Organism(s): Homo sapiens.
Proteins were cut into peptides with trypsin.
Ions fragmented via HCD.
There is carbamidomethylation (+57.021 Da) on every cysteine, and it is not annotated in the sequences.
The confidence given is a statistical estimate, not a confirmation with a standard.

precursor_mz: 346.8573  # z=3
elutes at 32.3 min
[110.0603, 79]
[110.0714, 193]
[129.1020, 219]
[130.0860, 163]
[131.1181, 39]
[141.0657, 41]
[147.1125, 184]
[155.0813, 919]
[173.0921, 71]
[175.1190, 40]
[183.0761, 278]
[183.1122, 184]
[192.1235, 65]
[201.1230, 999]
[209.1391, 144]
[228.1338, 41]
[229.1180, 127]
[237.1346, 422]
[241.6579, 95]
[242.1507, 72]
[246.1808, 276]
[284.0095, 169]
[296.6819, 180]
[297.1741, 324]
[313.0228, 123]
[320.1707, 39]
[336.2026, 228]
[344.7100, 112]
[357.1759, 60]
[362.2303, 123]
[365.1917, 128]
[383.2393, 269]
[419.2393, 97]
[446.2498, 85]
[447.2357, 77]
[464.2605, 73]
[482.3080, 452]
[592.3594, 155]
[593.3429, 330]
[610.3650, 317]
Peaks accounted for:
147.1125  y1 +K
246.1808  y2 +V
383.2393  y3 +H
192.1235  y3²⁺
482.3080  y4 +V
241.6579  y4²⁺
610.3650  y5 +Q
362.2303  y6²⁺ +L
129.1020  y1-H2O
130.0860  y1-NH3
593.3429  y5-NH3
297.1741  y5-NH3²⁺
183.0761  b2-H2O
173.0921  a2
201.1230  internal-DL-CO
209.1391  internal-VH-CO
228.1338  internal-QV
229.1180  internal-DL
237.1346  internal-VH
242.1507  internal-LQ
336.2026  internal-VHV
357.1759  internal-DLQ
365.1917  internal-QVH
464.2605  internal-QVHV
110.0714  Imm-H
Sequence: EADLQVHVK 99%
PTMs: none
Monoisotopic mass: 1037.5506 Da
Precursor mass error: -0.5 ppm
Bond coverage: 6 of 8
Protein match: Zinc finger protein 423 (ZNF423, Q2M1K9)
Residues: 762-770
Protein's organism: Homo sapiens
Residues the ladder does not order: E1-D3